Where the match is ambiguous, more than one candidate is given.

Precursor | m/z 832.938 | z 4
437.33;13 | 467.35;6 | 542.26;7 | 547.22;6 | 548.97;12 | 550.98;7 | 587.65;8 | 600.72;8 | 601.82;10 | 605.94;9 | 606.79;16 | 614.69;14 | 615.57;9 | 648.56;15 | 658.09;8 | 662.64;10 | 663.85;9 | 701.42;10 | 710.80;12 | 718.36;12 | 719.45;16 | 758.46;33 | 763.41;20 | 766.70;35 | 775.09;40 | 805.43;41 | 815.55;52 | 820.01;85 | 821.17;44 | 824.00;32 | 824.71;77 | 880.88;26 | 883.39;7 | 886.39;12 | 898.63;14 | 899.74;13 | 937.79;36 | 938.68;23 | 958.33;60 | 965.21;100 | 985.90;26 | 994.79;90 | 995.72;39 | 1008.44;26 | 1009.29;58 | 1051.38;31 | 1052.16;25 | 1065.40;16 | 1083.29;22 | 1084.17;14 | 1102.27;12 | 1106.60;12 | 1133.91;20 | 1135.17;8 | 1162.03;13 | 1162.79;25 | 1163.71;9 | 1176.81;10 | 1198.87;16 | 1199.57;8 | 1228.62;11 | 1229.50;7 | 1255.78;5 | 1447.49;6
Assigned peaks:
y7: 718.36
y8: 805.43
y9++: 467.35
y14++: 766.70
y16++: 880.88
y17++: 937.79
y18++: 994.79
y19++: 1051.38
b4: 437.33
b8: 898.63
b11: 1228.62
b11++: 614.69
b21++: 1198.87
b17++ or y26+++: 965.21
b11 iso1: 1229.50
Proposed peptide: SIVHPSYNSNT(+27.99)LNNDIMLIKLKSAASLNSR (low) or SIVHPSYNS(+27.99)NTLNNDIMLIKLKSAASLNSR (very low) or SIVHPS(+27.99)YNSNTLNNDIMLIKLKSAASLNSR (very low)
The site of the modification is ambiguous.
Organism: Bos taurus

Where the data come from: This one is from Arabidopsis thaliana. Cleaved with trypsin. Acquisition instrument: LTQ Orbitrap Velos. Fragment tolerance: 0.5 m/z.